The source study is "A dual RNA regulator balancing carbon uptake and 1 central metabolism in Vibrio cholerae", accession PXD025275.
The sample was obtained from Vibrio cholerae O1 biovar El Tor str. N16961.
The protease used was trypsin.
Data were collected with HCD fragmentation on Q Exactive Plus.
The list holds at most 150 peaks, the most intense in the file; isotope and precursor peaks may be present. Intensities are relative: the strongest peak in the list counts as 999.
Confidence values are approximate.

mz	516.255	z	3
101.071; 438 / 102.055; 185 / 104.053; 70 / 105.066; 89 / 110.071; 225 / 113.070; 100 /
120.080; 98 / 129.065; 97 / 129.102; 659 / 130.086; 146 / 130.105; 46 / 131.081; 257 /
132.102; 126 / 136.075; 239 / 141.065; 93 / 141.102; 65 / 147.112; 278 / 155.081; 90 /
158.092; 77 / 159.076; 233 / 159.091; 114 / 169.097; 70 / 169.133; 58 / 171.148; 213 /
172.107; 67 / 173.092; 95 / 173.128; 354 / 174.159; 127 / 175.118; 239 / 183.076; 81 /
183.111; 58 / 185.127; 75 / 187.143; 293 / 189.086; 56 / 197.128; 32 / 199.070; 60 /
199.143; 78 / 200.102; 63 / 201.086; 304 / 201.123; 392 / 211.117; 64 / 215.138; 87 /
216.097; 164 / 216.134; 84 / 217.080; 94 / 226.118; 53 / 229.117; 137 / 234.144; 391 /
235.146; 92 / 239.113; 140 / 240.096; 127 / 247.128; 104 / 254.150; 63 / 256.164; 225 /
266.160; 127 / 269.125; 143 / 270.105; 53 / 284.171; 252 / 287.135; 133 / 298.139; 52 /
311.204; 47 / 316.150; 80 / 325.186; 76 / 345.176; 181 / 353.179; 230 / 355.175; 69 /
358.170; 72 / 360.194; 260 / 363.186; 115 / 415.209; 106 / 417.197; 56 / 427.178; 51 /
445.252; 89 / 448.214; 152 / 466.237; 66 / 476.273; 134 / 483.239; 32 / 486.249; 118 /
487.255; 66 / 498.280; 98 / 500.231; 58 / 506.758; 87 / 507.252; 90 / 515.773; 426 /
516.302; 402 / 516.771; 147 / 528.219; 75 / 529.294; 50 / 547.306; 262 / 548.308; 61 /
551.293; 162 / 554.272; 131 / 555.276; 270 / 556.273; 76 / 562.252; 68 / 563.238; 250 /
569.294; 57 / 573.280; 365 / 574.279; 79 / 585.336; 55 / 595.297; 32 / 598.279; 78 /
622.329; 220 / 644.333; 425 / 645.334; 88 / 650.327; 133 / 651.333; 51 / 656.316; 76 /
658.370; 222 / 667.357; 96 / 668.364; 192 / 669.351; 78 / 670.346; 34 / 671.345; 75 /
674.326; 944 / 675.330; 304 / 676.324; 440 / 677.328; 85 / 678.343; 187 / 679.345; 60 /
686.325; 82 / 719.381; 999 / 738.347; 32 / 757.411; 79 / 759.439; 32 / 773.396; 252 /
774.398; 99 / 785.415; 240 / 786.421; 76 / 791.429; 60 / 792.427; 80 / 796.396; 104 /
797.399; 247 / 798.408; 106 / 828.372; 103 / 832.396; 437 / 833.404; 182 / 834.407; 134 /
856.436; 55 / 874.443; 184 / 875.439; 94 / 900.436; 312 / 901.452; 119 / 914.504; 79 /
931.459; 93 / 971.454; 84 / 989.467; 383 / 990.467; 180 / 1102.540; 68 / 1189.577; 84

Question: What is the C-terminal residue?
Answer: That is lysine (K).

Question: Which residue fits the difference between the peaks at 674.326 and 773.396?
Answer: Gap: 99.070 | Match: valine (V) | Residue mass: 99.068

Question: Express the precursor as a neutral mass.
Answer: (m/z − 1.00728) × 3 = 1545.743 Da.

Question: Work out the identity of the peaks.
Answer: 147.112 is y(1); 284.171 is y(2); 415.209 is y(3); 486.249 is y(4); 573.280 is y(5); 674.326 is y(6); 773.396 is y(7); 874.443 is y(8); 989.467 is y(9); 1102.540 is y(10); 1189.577 is y(11); 595.297 is y(11)^2; 159.076 is b(2); 287.135 is b(3); 358.170 is b(4); 129.102 is y(1)-H2O; 130.086 is y(1)-NH3; 266.160 is y(2)-H2O; 555.276 is y(5)-H2O; 656.316 is y(6)-H2O; 856.436 is y(8)-H2O; 971.454 is y(9)-H2O; 686.325 is y(13)-NH3^2; 141.065 is b(2)-H2O; 269.125 is b(3)-H2O; 270.105 is b(3)-NH3; 131.081 is a(2); 298.139 is internal SID-H2O; 316.150 is internal SID; 417.197 is internal SIDT; 101.071 is imm. Q; 104.053 is imm. M; 110.071 is imm. H; 130.105 is y(1)-H2O M+1; 487.255 is y(4) M+1; 574.279 is y(5) M+1; 675.330 is y(6) M+1; 774.398 is y(7) M+1; 875.439 is y(8) M+1; 990.467 is y(9) M+1

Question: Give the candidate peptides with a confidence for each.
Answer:
- ASQASIDTVTSAMHK	confident, 99%

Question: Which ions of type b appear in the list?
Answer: b2, b3 and b4.

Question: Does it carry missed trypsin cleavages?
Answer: Missed cleavages: none.

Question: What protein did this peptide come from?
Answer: Transcriptional regulator, LacI family (VC_2337, Q9KPM9), residues 28 to 42.

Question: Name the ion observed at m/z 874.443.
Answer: Assignment for m/z 874.443: y(8), i.e. the last 8 residues (TVTSAMHK), charge 1+.